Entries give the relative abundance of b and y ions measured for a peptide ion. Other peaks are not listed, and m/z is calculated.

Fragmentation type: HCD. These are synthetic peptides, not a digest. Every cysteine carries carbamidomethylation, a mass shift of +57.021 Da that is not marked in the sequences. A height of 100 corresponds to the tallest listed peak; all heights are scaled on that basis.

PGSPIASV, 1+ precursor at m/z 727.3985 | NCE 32
118.086 1 y1
155.081 12 b2
205.118 6 y2
242.114 86 b3
276.155 13 y3
339.166 51 b4
389.239 3 y4
452.250 85 b5
486.292 100 y5
523.287 76 b6
573.324 13 y6
610.320 26 b7
630.346 1 y7

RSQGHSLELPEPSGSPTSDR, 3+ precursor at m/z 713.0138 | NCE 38
175.119 37 y1
283.643 40 b5^2
327.159 72 b6^2
383.701 20 b7^2
429.220 15 b4
448.223 76 b8^2
452.212 12 y9^2
504.765 12 b9^2
553.291 4 b10^2
565.260 6 y11^2
566.279 22 b5
575.278 23 y5
653.311 15 b6
662.310 6 y6
719.332 23 y7
766.395 8 b7
806.364 37 y8
895.438 68 b8
903.417 100 y9
1008.522 20 b9
1032.459 11 y10
1129.512 49 y11
1234.617 6 b11

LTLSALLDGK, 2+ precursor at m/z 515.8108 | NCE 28
204.134 11 y2
215.139 50 b2
319.161 12 y3
328.223 1 b3
408.745 8 y8^2
415.255 3 b4
432.245 12 y4
459.269 2 y9^2
486.292 2 b5
545.329 15 y5
599.376 1 b6
616.366 24 y6
703.398 73 y7
816.483 100 y8
917.530 30 y9

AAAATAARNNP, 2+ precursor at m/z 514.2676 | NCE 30
143.081 43 b2
214.119 58 b3
230.114 30 y2
285.156 17 b4
386.203 13 b5
500.258 14 y4
571.295 57 y5
642.332 81 y6
743.379 100 y7
798.422 22 b9
814.417 35 y8
885.454 21 y9

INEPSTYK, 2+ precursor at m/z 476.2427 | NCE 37
147.113 20 y1
228.134 35 b2
298.158 5 y5^2
310.176 34 y2
357.177 4 b3
411.224 24 y3
498.256 22 y4
595.309 100 y5
724.351 11 y6
838.394 31 y7

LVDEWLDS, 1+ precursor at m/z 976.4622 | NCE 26
213.160 13 b2
221.077 2 y2
328.187 27 b3
334.161 4 y3
457.229 81 b4
520.240 23 y4
643.309 100 b5
649.283 3 y5
756.393 50 b6
764.310 2 y6
871.420 22 b7

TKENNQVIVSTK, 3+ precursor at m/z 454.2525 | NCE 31
147.113 12 y1
230.150 14 b2
248.160 19 y2
274.176 4 y5^2
294.143 21 b5^2
335.193 56 y3
358.172 15 b6^2
359.193 2 b3
407.706 2 b7^2
434.261 58 y4
473.235 7 b4
547.345 100 y5
587.278 9 b5
630.351 2 y11^2
646.413 32 y6
715.337 21 b6
774.472 2 y7
814.405 8 b7

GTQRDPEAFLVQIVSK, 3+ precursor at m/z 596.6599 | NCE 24
147.113 3 y1
159.076 3 b2
234.145 13 y2
328.162 3 b6^2
333.213 8 y3
337.216 9 y6^2
392.683 12 b7^2
393.758 12 y7^2
428.201 28 b8^2
443.236 2 b4
446.297 11 y4
467.292 15 y8^2
501.736 48 b9^2
502.811 3 y9^2
558.263 42 b5
574.356 42 y5
607.812 11 b11^2
615.858 6 y11^2
671.841 8 b12^2
673.424 100 y6
728.383 7 b13^2
751.422 2 y13^2
777.917 2 b14^2
784.358 21 b7
786.508 59 y7
815.452 10 y14^2
855.396 43 b8
933.577 29 y8
1002.464 34 b9
1004.614 14 y9
1115.548 8 b10
1214.616 2 b11

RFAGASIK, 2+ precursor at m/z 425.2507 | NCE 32
147.113 50 y1
260.197 8 y2
295.656 3 b6^2
347.229 4 y3
375.214 3 b3
432.235 8 b4
475.287 8 y5
503.272 24 b5
546.325 3 y6
590.305 100 b6
693.393 2 y7
703.389 22 b7

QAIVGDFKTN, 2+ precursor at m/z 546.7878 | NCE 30
133.061 31 y1
200.103 52 b2
234.108 19 y2
313.187 55 b3
362.203 21 y3
390.698 8 y7^2
412.255 2 b4
480.761 2 b9^2
509.272 33 y4
624.299 13 y5
681.320 100 y6
780.389 60 y7
893.473 30 y8
964.510 5 y9

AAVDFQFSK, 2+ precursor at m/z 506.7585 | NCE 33
143.081 41 b2
147.113 10 y1
234.145 18 y2
242.150 5 b3
328.674 1 y5^2
357.177 3 b4
381.213 42 y3
435.721 2 y7^2
509.272 14 y4
656.340 51 y5
771.367 100 y6
870.436 47 y7
941.473 9 y8

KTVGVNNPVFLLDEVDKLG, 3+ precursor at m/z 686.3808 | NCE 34
189.123 10 y2
230.150 2 b2
300.179 1 b6^2
317.218 16 y3
329.218 5 b3
357.201 30 b7^2
386.240 3 b4
405.727 15 b8^2
432.245 13 y4
455.261 9 b9^2
485.308 14 b5
528.795 7 b10^2
531.314 10 y5
585.338 7 b11^2
599.351 12 b6
641.880 1 b12^2
660.356 9 y6
699.393 3 b13^2
713.394 100 b7
775.383 23 y7
810.447 3 b8
813.448 11 b15^2
888.467 17 y8
909.515 29 b9
1001.551 7 y9
1056.584 22 b10
1148.620 18 y10
1169.668 10 b11
1282.752 1 b12

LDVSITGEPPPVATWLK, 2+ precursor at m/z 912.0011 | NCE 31
147.113 1 y1
229.118 13 b2
260.197 2 y2
328.187 7 b3
415.219 10 b4
446.276 4 y3
456.271 2 y8^2
504.797 5 y9^2
528.303 2 b5
547.324 7 y4
618.361 8 y5
629.350 2 b6
686.372 1 b7
814.482 8 y7
911.535 17 y8
1008.588 100 y9
1137.630 3 y10
1194.652 15 y11
1295.699 20 y12
1408.783 2 y13
1495.816 2 y14

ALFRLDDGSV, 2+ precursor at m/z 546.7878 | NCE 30
118.086 67 y1
185.128 33 b2
205.118 45 y2
262.140 2 y3
444.732 5 b8^2
492.194 2 y5
511.269 2 y9^2
601.382 8 b5
716.409 27 b6
761.379 12 y7
831.436 35 b7
888.457 81 b8
908.447 72 y8
975.489 100 b9
1021.531 3 y9